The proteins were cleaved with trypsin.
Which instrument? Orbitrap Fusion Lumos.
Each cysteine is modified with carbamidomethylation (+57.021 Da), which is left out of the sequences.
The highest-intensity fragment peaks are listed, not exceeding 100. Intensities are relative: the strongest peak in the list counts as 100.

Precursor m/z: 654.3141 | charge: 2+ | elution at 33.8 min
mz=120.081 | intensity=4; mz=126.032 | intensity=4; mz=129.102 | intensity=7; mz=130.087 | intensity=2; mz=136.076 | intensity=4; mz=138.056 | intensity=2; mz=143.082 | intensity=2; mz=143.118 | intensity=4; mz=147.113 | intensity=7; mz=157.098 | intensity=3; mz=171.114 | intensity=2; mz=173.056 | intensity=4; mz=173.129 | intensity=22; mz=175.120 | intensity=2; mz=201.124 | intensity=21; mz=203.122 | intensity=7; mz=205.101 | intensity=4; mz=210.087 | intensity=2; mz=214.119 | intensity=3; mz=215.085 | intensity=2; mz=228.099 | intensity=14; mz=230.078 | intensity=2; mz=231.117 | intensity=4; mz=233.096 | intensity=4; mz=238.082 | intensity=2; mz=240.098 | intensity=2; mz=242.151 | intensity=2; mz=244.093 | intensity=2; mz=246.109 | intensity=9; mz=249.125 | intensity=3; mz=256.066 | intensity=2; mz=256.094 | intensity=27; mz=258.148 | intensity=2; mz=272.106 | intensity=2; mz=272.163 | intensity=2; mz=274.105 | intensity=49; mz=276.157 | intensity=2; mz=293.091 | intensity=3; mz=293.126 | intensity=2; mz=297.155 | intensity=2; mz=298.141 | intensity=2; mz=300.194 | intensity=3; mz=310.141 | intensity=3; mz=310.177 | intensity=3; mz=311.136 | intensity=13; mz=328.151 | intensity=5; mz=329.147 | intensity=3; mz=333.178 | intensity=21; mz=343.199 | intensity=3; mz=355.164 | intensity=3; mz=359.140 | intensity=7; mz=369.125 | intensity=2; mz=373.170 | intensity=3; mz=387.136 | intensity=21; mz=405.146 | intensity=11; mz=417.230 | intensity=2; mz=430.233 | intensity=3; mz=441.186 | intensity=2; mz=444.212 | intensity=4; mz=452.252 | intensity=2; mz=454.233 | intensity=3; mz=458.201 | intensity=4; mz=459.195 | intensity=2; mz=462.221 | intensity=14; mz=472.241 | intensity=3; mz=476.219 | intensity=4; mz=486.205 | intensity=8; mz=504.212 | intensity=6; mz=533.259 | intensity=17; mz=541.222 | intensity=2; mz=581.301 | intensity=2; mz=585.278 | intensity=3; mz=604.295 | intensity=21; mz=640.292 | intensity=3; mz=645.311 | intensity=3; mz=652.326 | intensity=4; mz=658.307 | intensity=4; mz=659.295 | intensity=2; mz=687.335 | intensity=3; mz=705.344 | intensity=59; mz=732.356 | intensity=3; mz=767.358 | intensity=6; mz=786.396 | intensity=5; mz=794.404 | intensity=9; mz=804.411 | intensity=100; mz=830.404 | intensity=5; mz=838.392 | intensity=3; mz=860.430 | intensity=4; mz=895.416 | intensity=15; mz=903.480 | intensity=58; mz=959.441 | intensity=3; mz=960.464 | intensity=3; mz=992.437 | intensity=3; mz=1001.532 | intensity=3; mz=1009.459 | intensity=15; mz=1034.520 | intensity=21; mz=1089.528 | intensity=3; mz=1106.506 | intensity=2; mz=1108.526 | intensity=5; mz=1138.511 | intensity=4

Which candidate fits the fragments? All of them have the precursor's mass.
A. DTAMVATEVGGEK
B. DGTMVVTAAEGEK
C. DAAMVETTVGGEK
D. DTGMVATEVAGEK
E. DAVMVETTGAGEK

B (DGTMVVTAAEGEK). Match counts for b and y ions: 3 for A, 14 for B, 3 for C, 9 for D and 3 for E.

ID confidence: 99%
Ions assigned:
147.113	y1
276.157	y2
333.178	y3
462.221	y4
533.259	y5
604.295	y6
705.344	y7
804.411	y8
903.480	y9
1034.520	y10
173.056	b2
274.105	b3
405.146	b4
504.212	b5
129.102	y1-H2O
130.087	y1-NH3
258.148	y2-H2O
444.212	y4-H2O
687.335	y7-H2O
786.396	y8-H2O
256.094	b3-H2O
387.136	b4-H2O
486.205	b5-H2O
585.278	b6-H2O
246.109	a3
476.219	a5
645.311	prec-H2O^2
143.082	internal AA
173.129	internal VT-CO
201.124	internal VT
203.122	internal MV-CO
205.101	internal TM-CO
215.085	internal TM-H2O
231.117	internal MV
233.096	internal TM
272.163	internal VTA
300.194	internal VVT
329.147	internal AAEG
343.199	internal VTAA
373.170	internal TAAE